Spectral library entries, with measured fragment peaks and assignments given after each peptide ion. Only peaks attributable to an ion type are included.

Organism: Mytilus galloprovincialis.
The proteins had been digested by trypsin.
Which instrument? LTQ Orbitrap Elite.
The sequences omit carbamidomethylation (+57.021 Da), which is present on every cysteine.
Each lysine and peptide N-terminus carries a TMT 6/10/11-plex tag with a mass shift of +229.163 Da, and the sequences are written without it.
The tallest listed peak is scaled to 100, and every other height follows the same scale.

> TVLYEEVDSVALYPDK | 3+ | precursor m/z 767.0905
(136.076, 50) <imm. Y>
(230.171, 42) <cleaved tag>
(259.094, 24) <EE internal>
(376.277, 19) <y1>
(430.288, 39) <b2>
(543.372, 48) <b3>
(588.358, 100) <y3>
(706.436, 32) <b4>
(751.421, 27) <y4>
(835.477, 38) <b5>
(935.543, 17) <y6>
(964.529, 85) <b6>
(1178.608, 23) <b8>
P(correct): 99%